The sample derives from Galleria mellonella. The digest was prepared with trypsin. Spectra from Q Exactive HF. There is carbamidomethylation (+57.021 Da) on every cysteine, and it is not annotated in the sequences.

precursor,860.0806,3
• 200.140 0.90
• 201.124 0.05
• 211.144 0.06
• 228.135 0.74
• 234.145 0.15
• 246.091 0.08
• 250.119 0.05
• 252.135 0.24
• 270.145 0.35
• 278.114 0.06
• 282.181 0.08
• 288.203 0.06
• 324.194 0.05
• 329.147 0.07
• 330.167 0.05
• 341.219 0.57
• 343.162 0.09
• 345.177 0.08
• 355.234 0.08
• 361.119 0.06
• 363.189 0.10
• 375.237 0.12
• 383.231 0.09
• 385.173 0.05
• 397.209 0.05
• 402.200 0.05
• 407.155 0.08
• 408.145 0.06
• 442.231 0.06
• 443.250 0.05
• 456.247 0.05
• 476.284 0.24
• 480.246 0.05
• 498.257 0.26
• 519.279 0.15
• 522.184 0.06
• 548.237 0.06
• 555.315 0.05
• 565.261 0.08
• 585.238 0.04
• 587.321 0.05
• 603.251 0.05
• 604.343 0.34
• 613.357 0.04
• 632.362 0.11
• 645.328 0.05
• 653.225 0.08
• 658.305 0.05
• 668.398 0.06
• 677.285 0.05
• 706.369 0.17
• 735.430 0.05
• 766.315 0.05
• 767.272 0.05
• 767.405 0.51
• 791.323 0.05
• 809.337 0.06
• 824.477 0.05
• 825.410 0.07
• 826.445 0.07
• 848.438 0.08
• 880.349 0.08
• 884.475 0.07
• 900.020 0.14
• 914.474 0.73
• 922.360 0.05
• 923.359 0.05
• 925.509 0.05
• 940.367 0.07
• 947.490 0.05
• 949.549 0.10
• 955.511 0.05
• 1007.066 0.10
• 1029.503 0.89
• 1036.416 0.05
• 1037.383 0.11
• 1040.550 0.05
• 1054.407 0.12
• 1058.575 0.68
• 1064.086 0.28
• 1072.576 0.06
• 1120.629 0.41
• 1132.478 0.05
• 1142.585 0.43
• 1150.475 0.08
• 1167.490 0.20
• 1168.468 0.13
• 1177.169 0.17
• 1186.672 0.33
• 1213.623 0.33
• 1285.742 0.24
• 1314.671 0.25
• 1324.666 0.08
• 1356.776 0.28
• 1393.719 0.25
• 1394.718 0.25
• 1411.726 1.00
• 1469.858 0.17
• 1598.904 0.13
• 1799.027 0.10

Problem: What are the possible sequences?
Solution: SSINYEN[Deamidated]MNIPTALDFYQTSLR - probable

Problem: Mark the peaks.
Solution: 288.203 (y2); 375.237 (y3); 476.284 (y4); 604.343 (y5); 767.405 (y6); 914.474 (y7); 1029.503 (y8); 1142.585 (y9); 1213.623 (y10); 1314.671 (y11); 1411.726 (y12); 706.369 (y12++); 402.200 (b4); 565.261 (b5); 809.337 (b7); 940.367 (b8); 1054.407 (b9); 1167.490 (b10); 587.321 (y5-NH3); 1393.719 (y12-H2O); 270.145 (b3-H2O); 385.173 (b4-NH3); 548.237 (b5-NH3); 677.285 (b6-NH3); 791.323 (b7-H2O); 922.360 (b8-H2O); 1036.416 (b9-H2O); 1037.383 (b9-NH3); 1150.475 (b10-NH3); 200.140 (internal IN-CO); 201.124 (internal SI); 211.144 (internal IP); 228.135 (internal IN); 246.091 (internal MN); 250.119 (internal NY-CO); 278.114 (internal NY); 361.119 (internal N[Deamidated]MN); 383.231 (internal IPTA); 407.155 (internal NYE); 498.257 (internal PTALD); 522.184 (internal NYEN[Deamidated]); 645.328 (internal PTALDF); 923.359 (b8-H2O isotope); 1394.718 (y12-H2O isotope)

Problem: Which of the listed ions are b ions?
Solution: b4, b5, b7, b8, b9 and b10.

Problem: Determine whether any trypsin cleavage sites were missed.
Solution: None.

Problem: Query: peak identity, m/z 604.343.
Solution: The peak at m/z 604.343 is assigned to y5, which represents the last 5 residues (QTSLR), charge 1+.